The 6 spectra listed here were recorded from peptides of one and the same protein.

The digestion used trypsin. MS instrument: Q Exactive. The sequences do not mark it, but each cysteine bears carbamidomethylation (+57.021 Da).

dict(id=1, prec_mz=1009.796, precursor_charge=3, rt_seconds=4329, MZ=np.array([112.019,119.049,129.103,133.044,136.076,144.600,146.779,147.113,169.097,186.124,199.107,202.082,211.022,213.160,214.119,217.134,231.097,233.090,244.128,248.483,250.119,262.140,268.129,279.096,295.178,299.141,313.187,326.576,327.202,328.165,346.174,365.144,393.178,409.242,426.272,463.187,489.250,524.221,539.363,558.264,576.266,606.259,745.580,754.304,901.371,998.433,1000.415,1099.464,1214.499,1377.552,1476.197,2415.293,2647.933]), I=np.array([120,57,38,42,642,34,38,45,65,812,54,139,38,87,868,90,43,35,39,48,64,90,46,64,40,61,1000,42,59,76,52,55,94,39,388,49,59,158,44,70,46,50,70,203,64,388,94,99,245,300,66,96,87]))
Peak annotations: 147.113 y1+ +K | 262.140 y2+ +D | 393.178 y3+ +M | 524.221 y4+ +M | 754.304 y6+ +TE | 901.371 y7+ +F | 998.433 y8+ +P | 1099.464 y9+ +T | 1214.499 y10+ +D | 1377.552 y11+ +Y | 214.119 b2+ +NV | 313.187 b3+ +V | 426.272 b4+ +L | 539.363 b5+ +I | 129.103 y1-H2O+ | 244.128 y2-H2O+ | 295.178 b3-H2O+ | 409.242 b4-NH3+ | 186.124 a2+ | 199.107 int(PT) | 202.082 int(SN) | 213.160 int(VL) | 231.097 int(TE) | 279.096 int(YD) | 328.165 int(TPF-H2O) | 346.174 int(TPF) | 365.144 int(SNY) | 463.187 int(IDSM(ox)) | 606.259 int(PFTEM) | 136.076 immonium Y
Possible sequences:
1) NVVLIDSM(ox)PTSLSNYYDTPFTEMMDK, probability 99%

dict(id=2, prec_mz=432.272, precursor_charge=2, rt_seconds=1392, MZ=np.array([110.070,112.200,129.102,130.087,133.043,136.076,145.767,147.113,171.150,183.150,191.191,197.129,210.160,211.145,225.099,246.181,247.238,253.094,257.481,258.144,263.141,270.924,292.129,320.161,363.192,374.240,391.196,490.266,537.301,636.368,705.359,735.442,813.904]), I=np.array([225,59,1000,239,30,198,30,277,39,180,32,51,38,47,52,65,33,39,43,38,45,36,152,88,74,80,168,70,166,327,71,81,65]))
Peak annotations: 147.113 y1+ +K | 246.181 y2+ +V | 374.240 y4+ +GA | 537.301 y5+ +Y | 636.368 y6+ +V | 735.442 y7+ +V | 129.102 y1-H2O+ | 130.087 y1-NH3+ | 210.160 b2-H2O+ | 211.145 b2-NH3+ | 292.129 int(YGA) | 320.161 int(VYG) | 391.196 int(VYGA) | 136.076 immonium Y
Possible sequences:
1) KVVYGAVK, probability 99%

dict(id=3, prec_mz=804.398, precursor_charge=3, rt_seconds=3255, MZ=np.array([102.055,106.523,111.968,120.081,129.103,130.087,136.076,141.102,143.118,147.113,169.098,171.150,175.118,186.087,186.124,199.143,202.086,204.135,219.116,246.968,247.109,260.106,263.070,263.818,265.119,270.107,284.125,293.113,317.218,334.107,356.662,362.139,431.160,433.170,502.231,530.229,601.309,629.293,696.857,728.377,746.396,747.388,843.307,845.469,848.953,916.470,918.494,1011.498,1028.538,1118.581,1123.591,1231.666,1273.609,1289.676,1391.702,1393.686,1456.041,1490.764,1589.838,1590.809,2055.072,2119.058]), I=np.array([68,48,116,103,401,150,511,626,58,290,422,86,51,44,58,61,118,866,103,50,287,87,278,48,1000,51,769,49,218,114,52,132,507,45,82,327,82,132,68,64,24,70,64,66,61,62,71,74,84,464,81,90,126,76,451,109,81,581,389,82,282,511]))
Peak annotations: 147.113 y1+ +K | 204.135 y2+ +G | 317.218 y3+ +L | 1118.581 y10+ | 1231.666 y11+ +I | 1391.702 y12+ +C | 1490.764 y13+ +V | 1589.838 y14+ +V | 918.494 y16++ +M(ox)V | 1011.498 y18++ +AD | 2119.058 y19+ +P | 293.113 b2+ +EY | 129.103 y1-H2O+ | 130.087 y1-NH3+ | 186.124 y2-H2O+ | 2055.072 y19-CH4SO+ | 102.055 a1+ | 265.119 a2+ | 141.102 int(PA-CO) | 169.098 int(PA) | 171.150 int(VV-CO) | 199.143 int(VV) | 219.116 int(M(ox)V-CO) | 247.109 int(M(ox)V) | 260.106 int(VC) | 263.070 int(DM(ox)) | 284.125 int(PAD) | 334.107 int(ADM(ox)) | 362.139 int(DM(ox)V) | 431.160 int(PADM(ox)) | 433.170 int(ADM(ox)V) | 530.229 int(PADM(ox)V) | 629.293 int(PADM(ox)VV) | 120.081 immonium F | 136.076 immonium Y
Possible sequences:
1) EYPADM(ox)VVVCIGFRPNTELGK, probability 99%

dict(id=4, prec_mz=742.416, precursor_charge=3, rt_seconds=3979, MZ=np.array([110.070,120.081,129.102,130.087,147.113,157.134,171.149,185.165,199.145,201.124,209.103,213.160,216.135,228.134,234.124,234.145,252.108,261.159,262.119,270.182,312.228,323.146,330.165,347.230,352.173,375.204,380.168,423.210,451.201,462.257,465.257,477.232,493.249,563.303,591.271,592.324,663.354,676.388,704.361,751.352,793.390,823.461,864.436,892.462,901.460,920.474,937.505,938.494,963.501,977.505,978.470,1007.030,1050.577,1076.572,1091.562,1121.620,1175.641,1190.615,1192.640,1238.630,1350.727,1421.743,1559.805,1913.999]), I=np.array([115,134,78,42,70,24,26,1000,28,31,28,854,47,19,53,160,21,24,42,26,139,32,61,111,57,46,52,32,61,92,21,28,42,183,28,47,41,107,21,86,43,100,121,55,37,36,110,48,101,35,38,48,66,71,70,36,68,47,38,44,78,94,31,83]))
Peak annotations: 147.113 y1+ +K | 234.145 y2+ +S | 347.230 y3+ +L | 462.257 y4+ +D | 563.303 y5+ +T | 676.388 y6+ +L | 823.461 y7+ +F | 937.505 y8+ +N | 1050.577 y9+ +I | 1121.620 y10+ +A | 1350.727 y13+ +GTA | 1913.999 y19+ | 1007.030 y20++ +V | 213.160 b2+ +IV | 312.228 b3+ +V | 1175.641 b13+ | 129.102 y1-H2O+ | 130.087 y1-NH3+ | 216.135 y2-H2O+ | 920.474 y8-NH3+ | 892.462 y18-NH3++ | 185.165 a2+ | 171.149 int(VV-CO) | 199.145 int(VV) | 201.124 int(LS) | 209.103 int(HA) | 228.134 int(IN) | 234.124 int(NF-CO) | 252.108 int(NH) | 261.159 int(FL) | 262.119 int(NF) | 270.182 int(VIG) | 323.146 int(ANH) | 330.165 int(LTD) | 375.204 int(INF) | 380.168 int(GANH) | 477.232 int(FLTD) | 110.070 immonium H | 120.081 immonium F
Possible sequences:
1) IVVIGANHAGTAAINFLTDLSK, probability 99%

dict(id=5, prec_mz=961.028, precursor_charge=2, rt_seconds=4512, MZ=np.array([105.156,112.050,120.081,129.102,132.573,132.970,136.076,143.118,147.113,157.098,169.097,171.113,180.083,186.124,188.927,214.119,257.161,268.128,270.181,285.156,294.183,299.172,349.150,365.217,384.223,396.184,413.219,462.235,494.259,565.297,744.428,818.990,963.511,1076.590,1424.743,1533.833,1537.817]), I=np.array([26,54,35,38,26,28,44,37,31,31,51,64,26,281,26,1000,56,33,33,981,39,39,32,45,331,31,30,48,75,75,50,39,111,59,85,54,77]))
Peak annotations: 147.113 y1+ +K | 294.183 y2+ +F | 365.217 y3+ +A | 494.259 y4+ +E | 565.297 y5+ +A | 963.511 y9+ | 1076.590 y10+ +I | 1424.743 y14+ | 1537.817 y15+ +I | 214.119 b2+ +NV | 285.156 b3+ +A | 384.223 b4+ +V | 129.102 y1-H2O+ | 268.128 b3-NH3+ | 186.124 a2+ | 257.161 a3+ | 143.118 int(VA-CO) | 157.098 int(GV) | 171.113 int(VA) | 270.181 int(VAV) | 299.172 int(IGAG) | 349.150 int(GAGY) | 120.081 immonium F | 136.076 immonium Y
Possible sequences:
1) NVAVIGAGYIGVELAEAFK, probability 99%

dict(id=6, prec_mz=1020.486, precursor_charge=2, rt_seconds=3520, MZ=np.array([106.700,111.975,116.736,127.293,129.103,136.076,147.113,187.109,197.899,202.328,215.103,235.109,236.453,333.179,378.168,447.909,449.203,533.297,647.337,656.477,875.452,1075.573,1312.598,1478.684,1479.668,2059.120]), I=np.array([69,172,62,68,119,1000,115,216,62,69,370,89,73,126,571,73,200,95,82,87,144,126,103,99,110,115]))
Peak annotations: 147.113 y1+ +K | 333.179 y3+ +GE | 533.297 y5+ +SI | 647.337 y6+ +N | 875.452 y8+ +LD | 1075.573 y10+ +TV | 1478.684 y14+ | 215.103 b2+ +DV | 378.168 b3+ +Y | 449.203 b4+ +A | 129.103 y1-H2O+ | 187.109 a2+ | 235.109 int(YA) | 136.076 immonium Y
Possible sequences:
1) DVYAIGDCATVLDNSIGEK, probability 99%

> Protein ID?
NADH oxidase (TPE_0842, S5ZYX1, Treponema pedis).

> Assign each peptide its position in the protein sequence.
IVVIGANHAGTAAINFLTDLSK (16-37), KVVYGAVK (100-107), NVAVIGAGYIGVELAEAFK (163-181), NVVLIDSMPTSLSNYYDTPFTEMMDK (186-211), EYPADMVVVCIGFRPNTELGK (244-264), DVYAIGDCATVLDNSIGEK (287-305).

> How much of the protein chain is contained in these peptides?
The sequence coverage is 115 of 456 residues, equal to 25%.